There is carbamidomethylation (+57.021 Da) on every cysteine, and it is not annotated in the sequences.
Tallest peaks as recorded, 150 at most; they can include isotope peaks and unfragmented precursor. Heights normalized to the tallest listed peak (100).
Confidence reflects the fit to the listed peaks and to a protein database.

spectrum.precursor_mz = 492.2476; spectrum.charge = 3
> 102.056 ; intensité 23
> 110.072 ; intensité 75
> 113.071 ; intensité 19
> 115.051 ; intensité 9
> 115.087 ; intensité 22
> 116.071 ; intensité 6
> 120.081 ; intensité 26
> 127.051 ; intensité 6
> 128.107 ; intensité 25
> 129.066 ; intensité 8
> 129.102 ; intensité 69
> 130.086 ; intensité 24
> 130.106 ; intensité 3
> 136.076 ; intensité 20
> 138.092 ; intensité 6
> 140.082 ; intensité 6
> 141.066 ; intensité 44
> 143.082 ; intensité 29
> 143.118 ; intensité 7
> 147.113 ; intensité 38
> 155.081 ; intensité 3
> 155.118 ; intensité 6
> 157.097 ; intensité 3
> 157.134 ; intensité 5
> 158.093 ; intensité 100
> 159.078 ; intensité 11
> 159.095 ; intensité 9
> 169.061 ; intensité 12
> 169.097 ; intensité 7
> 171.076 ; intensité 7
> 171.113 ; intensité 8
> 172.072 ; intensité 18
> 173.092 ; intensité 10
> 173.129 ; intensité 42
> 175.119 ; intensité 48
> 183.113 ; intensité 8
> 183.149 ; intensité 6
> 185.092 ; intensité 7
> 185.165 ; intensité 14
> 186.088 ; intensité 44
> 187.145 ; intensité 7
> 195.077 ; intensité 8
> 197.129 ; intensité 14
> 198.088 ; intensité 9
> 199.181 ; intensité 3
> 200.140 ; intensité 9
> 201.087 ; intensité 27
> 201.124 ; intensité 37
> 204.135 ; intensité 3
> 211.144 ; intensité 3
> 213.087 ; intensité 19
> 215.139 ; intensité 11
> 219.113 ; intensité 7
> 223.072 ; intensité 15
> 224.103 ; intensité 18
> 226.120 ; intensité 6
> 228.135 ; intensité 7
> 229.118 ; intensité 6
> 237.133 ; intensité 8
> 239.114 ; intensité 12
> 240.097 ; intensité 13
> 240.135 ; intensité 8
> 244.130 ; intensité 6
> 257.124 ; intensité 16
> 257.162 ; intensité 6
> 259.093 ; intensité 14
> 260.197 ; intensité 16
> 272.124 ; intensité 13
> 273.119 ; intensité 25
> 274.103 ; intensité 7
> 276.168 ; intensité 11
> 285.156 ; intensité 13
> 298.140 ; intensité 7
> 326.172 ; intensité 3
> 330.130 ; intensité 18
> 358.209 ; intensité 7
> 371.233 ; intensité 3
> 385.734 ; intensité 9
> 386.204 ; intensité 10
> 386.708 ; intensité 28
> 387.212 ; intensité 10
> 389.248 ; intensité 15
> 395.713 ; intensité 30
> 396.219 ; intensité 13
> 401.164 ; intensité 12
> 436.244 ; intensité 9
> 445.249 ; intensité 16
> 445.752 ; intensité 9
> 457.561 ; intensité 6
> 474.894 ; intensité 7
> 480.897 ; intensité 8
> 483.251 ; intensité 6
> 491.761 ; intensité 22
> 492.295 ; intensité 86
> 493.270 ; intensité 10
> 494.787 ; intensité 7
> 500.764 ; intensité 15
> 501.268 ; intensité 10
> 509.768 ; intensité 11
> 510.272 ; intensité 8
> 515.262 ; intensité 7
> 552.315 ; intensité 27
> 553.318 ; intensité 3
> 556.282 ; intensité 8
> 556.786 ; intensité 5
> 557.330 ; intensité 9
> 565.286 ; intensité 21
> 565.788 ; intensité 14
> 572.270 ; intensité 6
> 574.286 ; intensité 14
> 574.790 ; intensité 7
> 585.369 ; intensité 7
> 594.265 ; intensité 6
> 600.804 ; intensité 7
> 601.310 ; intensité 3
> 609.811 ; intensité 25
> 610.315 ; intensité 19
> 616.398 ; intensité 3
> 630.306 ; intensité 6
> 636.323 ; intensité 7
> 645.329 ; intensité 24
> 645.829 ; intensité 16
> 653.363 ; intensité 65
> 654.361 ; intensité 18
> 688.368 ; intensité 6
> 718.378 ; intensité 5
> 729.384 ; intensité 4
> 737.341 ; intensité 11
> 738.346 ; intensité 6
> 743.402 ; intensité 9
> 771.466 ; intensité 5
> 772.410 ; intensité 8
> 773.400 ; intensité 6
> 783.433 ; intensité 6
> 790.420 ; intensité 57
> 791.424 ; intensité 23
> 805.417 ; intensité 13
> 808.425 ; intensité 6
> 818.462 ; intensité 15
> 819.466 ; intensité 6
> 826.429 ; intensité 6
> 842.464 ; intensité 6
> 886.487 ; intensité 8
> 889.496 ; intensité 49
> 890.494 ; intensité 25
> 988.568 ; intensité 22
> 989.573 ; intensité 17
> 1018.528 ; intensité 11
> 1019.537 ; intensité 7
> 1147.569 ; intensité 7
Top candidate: NAAAEEVHTYLTR, probability 0.99
Modifications: none
Molecular formula: C63H99N19O22
Monoisotopic mass: 1473.7212 Da
Error: -0.2 ppm
Intensity explained: 55%
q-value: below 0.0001
Protein match: Pyridine nucleotide-disulphide oxidoreductase domain protein (MXAN_0444, Q1DF59)
Location: 82-94
Protein's organism: Myxococcus xanthus
Neutral mass: 1473.721 Da
Fragment ions:
- y1 +R, 175.119
- y2 +T, 276.168
- y3 +L, 389.248
- y4 +Y, 552.315
- y5 +T, 653.363
- y6 +H, 790.420
- y6++, 395.713
- y7 +V, 889.496
- y7++, 445.249
- y8 +E, 1018.528
- y8++, 509.768
- y9 +E, 1147.569
- y9++, 574.286
- y10++ +A, 609.811
- y11++ +A, 645.329
- b2 +NA, 186.088
- b3 +A, 257.124
- y6-H2O, 772.410
- y6-NH3, 773.400
- y6-H2O++, 386.708
- y7-H2O++, 436.244
- y8-H2O++, 500.764
- y9-H2O++, 565.286
- y10-H2O++, 600.804
- y11-H2O++, 636.323
- b2-NH3, 169.061
- b3-H2O, 239.114
- b3-NH3, 240.097
- a2, 158.093
- int AA-CO, 115.087
- int AA, 143.082
- int AE-CO, 173.092
- int LT-CO, 187.145
- int LT-H2O, 197.129
- int AE, 201.087
- int EV-CO, 201.124
- int LT, 215.139
- int EV, 229.118
- int VH, 237.133
- int EE, 259.093
- int AAE, 272.124
- int AEE, 330.130
- int AAEE, 401.164
- int HTYL, 515.262
- Imm-E, 102.056
- Imm-H, 110.072
- Imm-Y, 136.076
- a2 M+1, 159.095
- y6-H2O++ M+1, 387.212
- y6++ M+1, 396.219
- y7++ M+1, 445.752
- y8-H2O++ M+1, 501.268
- y8++ M+1, 510.272
- y4 M+1, 553.318
- y9-H2O++ M+1, 565.788
- y9++ M+1, 574.790
- y10-H2O++ M+1, 601.310
- y10++ M+1, 610.315
- y11++ M+1, 645.829
- y5 M+1, 654.361
- y6 M+1, 791.424
- y7 M+1, 890.494
- y8 M+1, 1019.537

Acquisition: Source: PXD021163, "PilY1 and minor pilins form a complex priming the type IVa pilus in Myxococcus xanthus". Organism of origin: Myxococcus xanthus DK 1622. Experimental condition: strain: DK1622 derivative. Proteolysis was carried out with trypsin. Measured on Q Exactive.